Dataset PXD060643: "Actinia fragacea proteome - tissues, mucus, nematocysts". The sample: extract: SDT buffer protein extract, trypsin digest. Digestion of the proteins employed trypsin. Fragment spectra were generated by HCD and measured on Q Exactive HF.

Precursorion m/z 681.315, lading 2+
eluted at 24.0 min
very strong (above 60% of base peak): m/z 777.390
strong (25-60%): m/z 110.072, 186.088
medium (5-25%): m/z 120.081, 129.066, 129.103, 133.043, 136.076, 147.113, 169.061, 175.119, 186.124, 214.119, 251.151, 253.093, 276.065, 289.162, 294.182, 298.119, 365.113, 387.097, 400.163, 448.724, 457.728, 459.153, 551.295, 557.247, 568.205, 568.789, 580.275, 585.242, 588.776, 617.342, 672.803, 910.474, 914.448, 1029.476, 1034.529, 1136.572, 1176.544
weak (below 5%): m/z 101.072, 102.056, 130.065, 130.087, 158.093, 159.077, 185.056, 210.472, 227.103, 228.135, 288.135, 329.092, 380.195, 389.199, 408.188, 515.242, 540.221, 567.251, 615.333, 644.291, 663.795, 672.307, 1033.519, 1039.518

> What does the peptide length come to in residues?
11 residues long.

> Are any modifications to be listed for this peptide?
Negative.

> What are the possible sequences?
GQFDHPEYNVR
How sure: 99%
Lower-ranked matches: none in contention

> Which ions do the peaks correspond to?
175.119 [y1] | 551.295 [y4] | 777.390 [y6] | 389.199 [y6^2] | 914.448 [y7] | 457.728 [y7^2] | 1029.476 [y8] | 515.242 [y8^2] | 1176.544 [y9] | 588.776 [y9^2] | 186.088 [b2] | 585.242 [b5] | 380.195 [y6-H2O^2] | 448.724 [y7-H2O^2] | 644.291 [y10-NH3^2] | 169.061 [b2-NH3] | 158.093 [a2] | 557.247 [a5] | 672.307 [prec-H2O^2] | 672.803 [prec-NH3^2] | 186.124 [internal NV-CO] | 214.119 [internal NV] | 227.103 [internal PE] | 253.093 [internal DH] | 400.163 [internal FDH] | 101.072 [immonium Q] | 102.056 [immonium E] | 110.072 [immonium H] | 120.081 [immonium F] | 136.076 [immonium Y]

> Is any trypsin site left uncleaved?
Missed cleavages: none.

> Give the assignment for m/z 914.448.
The peak at m/z 914.448 comes from y7, that is, the last 7 residues (HPEYNVR), charge 1+.

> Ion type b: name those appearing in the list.
b2 and b5.

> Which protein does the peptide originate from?
Sorting nexin-30-like (LOC116300180, A0A6P8IBU1, Actinia tenebrosa), residues 103 to 113.